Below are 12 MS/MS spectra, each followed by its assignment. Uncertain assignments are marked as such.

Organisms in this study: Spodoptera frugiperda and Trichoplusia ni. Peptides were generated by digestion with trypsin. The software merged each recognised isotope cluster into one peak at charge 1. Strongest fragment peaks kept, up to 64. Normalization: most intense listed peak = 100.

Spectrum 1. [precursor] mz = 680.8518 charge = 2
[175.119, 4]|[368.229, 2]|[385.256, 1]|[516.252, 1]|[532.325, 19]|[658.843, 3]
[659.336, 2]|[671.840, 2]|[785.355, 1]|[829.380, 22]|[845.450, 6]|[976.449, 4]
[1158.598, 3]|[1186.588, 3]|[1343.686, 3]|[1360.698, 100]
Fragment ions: 175.119 [y(1) +R] | 385.256 [y(3) +PL] | 532.325 [y(4) +F] | 845.450 [y(7) +PTD] | 516.252 [b(6)] | 829.380 [b(9) +PTD] | 976.449 [b(10) +F] | 1186.588 [b(12) +PL] | 368.229 [y(3)-NH3] | 1158.598 [a(12)] | 1360.698 [parent]
Suggested sequence: TGGGSRPTDFPLR [90%]
Intensity explained: 94%; Order taken from the database: T1-R6, P7-D9, P11-L12

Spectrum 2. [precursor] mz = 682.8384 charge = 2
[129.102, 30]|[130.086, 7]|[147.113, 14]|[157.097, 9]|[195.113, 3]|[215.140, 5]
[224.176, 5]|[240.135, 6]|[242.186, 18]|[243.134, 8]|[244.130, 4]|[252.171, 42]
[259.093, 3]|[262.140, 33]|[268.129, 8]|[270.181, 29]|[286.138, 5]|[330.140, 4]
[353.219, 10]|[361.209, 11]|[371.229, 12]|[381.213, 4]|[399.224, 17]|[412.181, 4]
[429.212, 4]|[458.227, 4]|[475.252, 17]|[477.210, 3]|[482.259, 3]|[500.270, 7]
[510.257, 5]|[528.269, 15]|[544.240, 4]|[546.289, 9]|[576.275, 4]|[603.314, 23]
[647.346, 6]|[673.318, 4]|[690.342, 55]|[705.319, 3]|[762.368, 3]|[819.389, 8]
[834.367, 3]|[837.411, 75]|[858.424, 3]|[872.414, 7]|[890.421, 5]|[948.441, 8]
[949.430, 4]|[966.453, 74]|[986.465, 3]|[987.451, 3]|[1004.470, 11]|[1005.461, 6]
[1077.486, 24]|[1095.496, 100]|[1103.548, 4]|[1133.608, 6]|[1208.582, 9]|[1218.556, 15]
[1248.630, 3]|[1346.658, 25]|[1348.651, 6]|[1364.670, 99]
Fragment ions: 147.113 [y(1) +K] | 262.140 [y(2) +D] | 361.209 [y(3) +V] | 475.252 [y(4) +N] | 546.289 [y(5) +A] | 603.314 [y(6) +G] | 690.342 [y(7) +S] | 837.411 [y(8) +F] | 966.453 [y(9) +E] | 1095.496 [y(10) +E] | 1208.582 [y(11) +I] | 157.097 [b(1) +[+27.9949]-K] | 270.181 [b(2) +I] | 399.224 [b(3) +E] | 528.269 [b(4) +E] | 762.368 [b(6) +FS] | 819.389 [b(7) +G] | 890.421 [b(8) +A] | 1004.470 [b(9) +N] | 1103.548 [b(10) +V] | 1218.556 [b(11) +D] | 130.086 [y(1)-NH3] | 244.130 [y(2)-H2O] | 458.227 [y(4)-NH3] | 673.318 [y(7)-NH3] | 948.441 [y(9)-H2O] | 949.430 [y(9)-NH3] | 1077.486 [y(10)-H2O] | 252.171 [b(2)-H2O] | 381.213 [b(3)-H2O] | 510.257 [b(4)-H2O] | 872.414 [b(8)-H2O] | 986.465 [b(9)-H2O] | 987.451 [b(9)-NH3] | 129.102 [a(1)] | 242.186 [a(2)] | 371.229 [a(3)] | 500.270 [a(4)] | 1364.670 [parent] | 215.140 [int IE-CO] | 243.134 [int IE] | 259.093 [int EE] | 330.140 [int SGAN]
Suggested sequence: [+27.9949]-KIEEFSGANVDK [90%]
Intensity explained: 88%; Order taken from the database: none

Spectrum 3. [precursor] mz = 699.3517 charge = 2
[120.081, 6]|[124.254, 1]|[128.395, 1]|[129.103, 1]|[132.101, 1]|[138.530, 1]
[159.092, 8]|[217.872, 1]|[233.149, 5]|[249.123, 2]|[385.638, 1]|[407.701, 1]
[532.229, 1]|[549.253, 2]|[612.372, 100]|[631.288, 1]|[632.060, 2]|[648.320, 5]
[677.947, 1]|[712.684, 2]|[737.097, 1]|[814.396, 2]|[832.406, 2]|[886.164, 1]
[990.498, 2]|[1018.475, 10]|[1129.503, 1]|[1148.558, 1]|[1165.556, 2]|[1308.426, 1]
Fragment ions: 132.101 [y(1) +I] | 233.149 [y(2) +T] | 549.253 [b(4)] | 648.320 [b(5) +V] | 832.406 [b(7) +PS] | 1018.475 [b(8) +W] | 1165.556 [b(9) +F] | 532.229 [b(4)-NH3] | 631.288 [b(5)-NH3] | 814.396 [b(7)-H2O] | 407.701 [b(7)-H2O++] | 120.081 [imm. F] | 159.092 [imm. W]
Suggested sequence: [+43.0058]-HRPDVPSWFTI [75%]

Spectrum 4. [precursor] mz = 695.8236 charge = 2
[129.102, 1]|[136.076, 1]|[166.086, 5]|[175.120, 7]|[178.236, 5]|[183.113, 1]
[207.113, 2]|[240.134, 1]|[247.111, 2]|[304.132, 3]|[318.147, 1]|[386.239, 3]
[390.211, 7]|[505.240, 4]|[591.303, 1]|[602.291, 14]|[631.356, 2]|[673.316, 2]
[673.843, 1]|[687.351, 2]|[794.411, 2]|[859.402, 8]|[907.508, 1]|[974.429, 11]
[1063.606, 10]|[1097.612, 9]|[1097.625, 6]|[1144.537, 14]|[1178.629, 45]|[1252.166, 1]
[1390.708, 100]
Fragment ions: 175.120 [y(1) +R] | 390.211 [y(3) +TN] | 505.240 [y(4) +N[+0.9840]] | 602.291 [y(5) +P] | 673.316 [y(6) +A] | 859.402 [y(7) +W] | 974.429 [y(8) +D] | 1144.537 [y(10) +GI] | 247.111 [b(2) +VM[+15.9949]] | 304.132 [b(3) +G] | 183.113 [b(2)-CH4SO] | 240.134 [b(3)-CH4SO] | 318.147 [int M[+15.9949]GI]
Suggested sequence: VM[+15.9949]GIDWAPN[+0.9840]TNR [95%] / VM[+15.9949]GIDWAPNTN[+0.9840]R [5%]
Intensity explained: 27%; Order taken from the database: V1-M2, T10-N11

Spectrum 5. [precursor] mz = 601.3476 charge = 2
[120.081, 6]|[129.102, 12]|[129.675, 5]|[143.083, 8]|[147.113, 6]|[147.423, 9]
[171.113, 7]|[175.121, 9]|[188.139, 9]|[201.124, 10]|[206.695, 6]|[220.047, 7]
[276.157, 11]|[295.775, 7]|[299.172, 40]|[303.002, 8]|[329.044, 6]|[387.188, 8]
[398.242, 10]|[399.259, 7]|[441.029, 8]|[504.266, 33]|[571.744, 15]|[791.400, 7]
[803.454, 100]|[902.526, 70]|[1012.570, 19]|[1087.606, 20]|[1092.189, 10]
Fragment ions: 147.113 [y(1) +K] | 276.157 [y(2) +E] | 504.266 [y(4) +VE] | 803.454 [y(7) +SLV] | 902.526 [y(8) +V] | 1087.606 [y(10) +GQ] | 171.113 [b(2) +LG] | 299.172 [b(3) +Q] | 398.242 [b(4) +V] | 129.102 [y(1)-H2O] | 387.188 [y(3)-H2O] | 1012.570 [y(9)-H2O] | 201.124 [int SL] | 399.259 [int VSLV]
Suggested sequence: LGQVSLVVEEK picked at isotope +1 [99%]
Intensity explained: 75%; Order taken from the database: S5-V7, V8-E9

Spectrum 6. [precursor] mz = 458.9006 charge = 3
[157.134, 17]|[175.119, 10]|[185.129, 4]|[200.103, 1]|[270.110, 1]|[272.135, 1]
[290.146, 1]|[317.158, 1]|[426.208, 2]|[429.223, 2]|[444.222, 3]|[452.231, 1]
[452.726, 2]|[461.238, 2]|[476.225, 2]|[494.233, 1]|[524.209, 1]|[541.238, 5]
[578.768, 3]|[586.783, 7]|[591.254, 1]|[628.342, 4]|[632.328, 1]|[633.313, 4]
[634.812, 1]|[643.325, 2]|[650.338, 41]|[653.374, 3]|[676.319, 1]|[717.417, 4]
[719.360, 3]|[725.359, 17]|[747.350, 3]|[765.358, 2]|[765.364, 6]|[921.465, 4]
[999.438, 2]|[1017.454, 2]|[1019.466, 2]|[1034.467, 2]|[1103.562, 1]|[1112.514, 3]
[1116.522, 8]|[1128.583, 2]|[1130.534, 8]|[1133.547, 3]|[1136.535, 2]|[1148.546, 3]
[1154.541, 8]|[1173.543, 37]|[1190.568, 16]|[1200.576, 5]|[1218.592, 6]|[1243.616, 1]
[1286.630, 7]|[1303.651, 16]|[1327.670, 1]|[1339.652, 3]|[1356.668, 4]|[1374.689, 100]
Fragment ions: 175.119 [y(1) +R] | 290.146 [y(2) +D] | 650.338 [y(5) +GFR] | 765.364 [y(6) +N[+0.9840]] | 921.465 [y(7) +R] | 461.238 [y(7)++] | 1133.547 [y(9) +PD] | 1190.568 [y(10) +G] | 1303.651 [y(11) +L] | 185.129 [b(2) +AL] | 725.359 [b(7)] | 1200.576 [b(11)] | 272.135 [y(2)-H2O] | 429.223 [y(3)-NH3] | 632.328 [y(5)-H2O] | 633.313 [y(5)-NH3] | 317.158 [y(5)-NH3++] | 747.350 [y(6)-H2O] | 452.231 [y(7)-H2O++] | 452.726 [y(7)-NH3++] | 1019.466 [y(8)-NH3] | 1116.522 [y(9)-NH3] | 1173.543 [y(10)-NH3] | 586.783 [y(10)-H2O++] | 1286.630 [y(11)-NH3] | 643.325 [y(11)-H2O++] | 765.358 [b(8)-NH3] | 157.134 [a(2)] | 1374.689 [parent] | 270.110 [int GPD] | 426.208 [int GPDR] | 476.225 [int RN[+0.9840]GF] | 541.238 [int PDRN[+0.9840]G]
Suggested sequence: ALGPDRN[+0.9840]GFRDR [99%]
Intensity explained: 82%; Order taken from the database: P4-D5, G8-R10

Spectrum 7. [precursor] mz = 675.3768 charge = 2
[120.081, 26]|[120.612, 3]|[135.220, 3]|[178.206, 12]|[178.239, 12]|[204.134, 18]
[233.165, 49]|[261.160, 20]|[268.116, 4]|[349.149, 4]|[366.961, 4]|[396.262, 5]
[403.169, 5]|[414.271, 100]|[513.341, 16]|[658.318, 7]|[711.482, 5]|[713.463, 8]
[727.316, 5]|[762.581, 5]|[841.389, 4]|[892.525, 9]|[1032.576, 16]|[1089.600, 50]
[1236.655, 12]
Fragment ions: 204.134 [y(2) +GK] | 414.271 [y(4) +PI] | 513.341 [y(5) +V] | 713.463 [y(7) +TV] | 1032.576 [y(10) +N[+0.9840]GF] | 1089.600 [y(11) +G] | 1236.655 [y(12) +F] | 261.160 [b(2) +IF] | 396.262 [y(4)-H2O] | 233.165 [a(2)] | 120.081 [imm. F]
Suggested sequence: IFGN[+0.9840]GFTVVPIGK [95%]
Intensity explained: 79%; Order taken from the database: N4-F6, T7-V8, P10-I11, G12-K13

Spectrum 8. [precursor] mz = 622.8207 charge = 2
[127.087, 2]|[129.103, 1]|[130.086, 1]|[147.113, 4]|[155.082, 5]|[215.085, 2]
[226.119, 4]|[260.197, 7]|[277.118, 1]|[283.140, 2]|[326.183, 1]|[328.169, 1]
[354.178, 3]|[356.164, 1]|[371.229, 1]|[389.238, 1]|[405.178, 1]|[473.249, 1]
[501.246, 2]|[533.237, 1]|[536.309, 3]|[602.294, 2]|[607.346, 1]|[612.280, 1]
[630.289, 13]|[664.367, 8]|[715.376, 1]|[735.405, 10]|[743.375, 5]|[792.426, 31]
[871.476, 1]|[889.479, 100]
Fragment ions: 147.113 [y(1) +K] | 260.197 [y(2) +I] | 389.238 [y(3) +E] | 536.309 [y(4) +F] | 607.346 [y(5) +A] | 664.367 [y(6) +G] | 735.405 [y(7) +A] | 792.426 [y(8) +G] | 889.479 [y(9) +P] | 356.164 [b(3) +C[+39.9949]VI] | 129.103 [y(1)-H2O] | 130.086 [y(1)-NH3] | 371.229 [y(3)-H2O] | 871.476 [y(9)-H2O] | 215.085 [a(2)] | 328.169 [a(3)] | 127.087 [int PG-CO] | 155.082 [int PG] | 226.119 [int PGA] | 277.118 [int FE] | 283.140 [int PGAG] | 354.178 [int PGAGA] | 405.178 [int GAFE] | 501.246 [int PGAGAF]
Suggested sequence: C[+39.9949]VIPGAGAFEIK [70%]

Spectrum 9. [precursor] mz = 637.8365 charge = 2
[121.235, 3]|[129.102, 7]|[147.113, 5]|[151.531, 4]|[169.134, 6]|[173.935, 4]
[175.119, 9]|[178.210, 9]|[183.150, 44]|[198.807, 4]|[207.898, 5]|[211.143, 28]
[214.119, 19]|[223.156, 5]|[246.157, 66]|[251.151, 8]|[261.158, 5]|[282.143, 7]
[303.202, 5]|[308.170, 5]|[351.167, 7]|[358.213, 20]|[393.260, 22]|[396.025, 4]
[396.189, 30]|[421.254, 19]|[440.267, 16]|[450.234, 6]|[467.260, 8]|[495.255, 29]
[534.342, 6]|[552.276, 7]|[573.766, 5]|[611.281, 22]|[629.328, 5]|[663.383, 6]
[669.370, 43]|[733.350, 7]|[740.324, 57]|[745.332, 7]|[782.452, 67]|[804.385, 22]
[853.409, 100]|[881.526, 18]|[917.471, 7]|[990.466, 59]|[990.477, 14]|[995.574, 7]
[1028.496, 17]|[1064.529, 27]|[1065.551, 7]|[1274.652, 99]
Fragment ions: 175.119 [y(1) +R] | 246.157 [y(2) +A] | 611.281 [y(5) +YSD] | 740.324 [y(6) +E] | 853.409 [y(7) +L] | 990.466 [y(8) +H] | 552.276 [y(9)++ +L] | 421.254 [b(4)] | 534.342 [b(5) +L] | 663.383 [b(6) +E] | 1028.496 [b(9) +YSD] | 393.260 [a(4)] | 308.170 [int GLH]
Suggested sequence: LGLHLEYSDAR picked at isotope +1 [90%]
Intensity explained: 39%; Order taken from the database: L1-G2, Y7-D9

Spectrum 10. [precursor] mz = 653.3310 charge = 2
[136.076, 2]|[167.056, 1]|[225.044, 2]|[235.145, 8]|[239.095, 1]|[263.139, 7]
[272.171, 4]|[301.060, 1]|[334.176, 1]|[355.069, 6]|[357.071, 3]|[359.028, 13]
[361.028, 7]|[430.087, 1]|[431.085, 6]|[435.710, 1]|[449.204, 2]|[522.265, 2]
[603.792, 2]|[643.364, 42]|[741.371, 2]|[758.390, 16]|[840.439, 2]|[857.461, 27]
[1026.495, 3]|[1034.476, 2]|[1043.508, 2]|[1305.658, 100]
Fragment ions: 272.171 [y(2) +PR] | 643.364 [y(5) +SQR] | 758.390 [y(6) +N[+0.9840]] | 857.461 [y(7) +V] | 1043.508 [y(9) +AD] | 522.265 [y(9)++] | 603.792 [y(10)++ +Y] | 263.139 [b(2) +VY] | 334.176 [b(3) +A] | 449.204 [b(4) +D] | 1034.476 [b(9)] | 741.371 [y(6)-NH3] | 840.439 [y(7)-NH3] | 1026.495 [y(9)-NH3] | 235.145 [a(2)] | 1305.658 [parent] | 136.076 [imm. Y]
Suggested sequence: VYADVN[+0.9840]SQRPR [98%]
Intensity explained: 84%; Order taken from the database: S7-R9, P10-R11

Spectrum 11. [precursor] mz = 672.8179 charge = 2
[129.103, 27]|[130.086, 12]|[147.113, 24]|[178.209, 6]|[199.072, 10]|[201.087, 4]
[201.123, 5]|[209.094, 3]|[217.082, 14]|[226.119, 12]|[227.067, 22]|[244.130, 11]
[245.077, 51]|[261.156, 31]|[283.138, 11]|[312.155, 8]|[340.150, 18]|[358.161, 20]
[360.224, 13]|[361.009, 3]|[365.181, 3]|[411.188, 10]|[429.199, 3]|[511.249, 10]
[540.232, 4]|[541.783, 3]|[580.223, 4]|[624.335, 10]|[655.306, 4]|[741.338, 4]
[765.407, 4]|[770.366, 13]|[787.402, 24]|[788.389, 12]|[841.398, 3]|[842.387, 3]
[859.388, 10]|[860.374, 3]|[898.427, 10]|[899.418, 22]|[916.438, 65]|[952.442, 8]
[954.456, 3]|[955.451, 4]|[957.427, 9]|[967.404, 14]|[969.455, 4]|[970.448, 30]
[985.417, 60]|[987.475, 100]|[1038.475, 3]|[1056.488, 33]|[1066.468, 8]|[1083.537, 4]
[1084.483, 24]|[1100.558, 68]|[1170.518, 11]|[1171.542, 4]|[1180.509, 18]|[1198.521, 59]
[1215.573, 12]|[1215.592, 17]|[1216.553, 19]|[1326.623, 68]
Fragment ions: 147.113 [y(1) +K] | 261.156 [y(2) +N] | 360.224 [y(3) +V] | 511.249 [y(4) +E[+21.9819]] | 624.335 [y(5) +L] | 787.402 [y(6) +Y] | 916.438 [y(7) +E] | 987.475 [y(8) +A] | 1100.558 [y(9) +L] | 1215.592 [y(10) +D] | 245.077 [b(2) +ED] | 358.161 [b(3) +L] | 429.199 [b(4) +A] | 985.417 [b(8)] | 1084.483 [b(9) +V] | 1198.521 [b(10) +N] | 129.103 [y(1)-H2O] | 130.086 [y(1)-NH3] | 244.130 [y(2)-NH3] | 770.366 [y(6)-NH3] | 898.427 [y(7)-H2O] | 899.418 [y(7)-NH3] | 969.455 [y(8)-H2O] | 970.448 [y(8)-NH3] | 1083.537 [y(9)-NH3] | 541.783 [y(9)-H2O++] | 227.067 [b(2)-H2O] | 340.150 [b(3)-H2O] | 411.188 [b(4)-H2O] | 540.232 [b(5)-H2O] | 967.404 [b(8)-H2O] | 1066.468 [b(9)-H2O] | 1180.509 [b(10)-H2O] | 217.082 [a(2)] | 1056.488 [a(9)] | 201.087 [int AE]
Suggested sequence: EDLAEYLEVNK, carrying a sodium ion in place of a proton (+21.982 Da) at an undetermined site [90%]

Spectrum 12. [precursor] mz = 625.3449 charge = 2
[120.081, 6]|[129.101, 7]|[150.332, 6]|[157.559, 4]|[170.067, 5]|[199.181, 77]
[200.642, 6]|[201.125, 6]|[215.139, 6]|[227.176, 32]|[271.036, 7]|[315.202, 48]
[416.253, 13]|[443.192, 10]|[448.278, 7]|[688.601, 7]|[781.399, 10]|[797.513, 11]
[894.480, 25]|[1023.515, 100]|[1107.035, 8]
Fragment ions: 315.202 [y(3) +PAK] | 416.253 [y(4) +T] | 781.399 [y(6) +W[+31.9898]F] | 894.480 [y(7) +I] | 1023.515 [y(8) +E] | 227.176 [b(2) +LI] | 129.101 [y(1)-H2O] | 201.125 [y(2)-NH3] | 199.181 [a(2)] | 120.081 [imm. F]
Suggested sequence: LIEIW[+31.9898]FTPAK [85%]
Intensity explained: 81%; Order taken from the database: W5-F6, P8-K10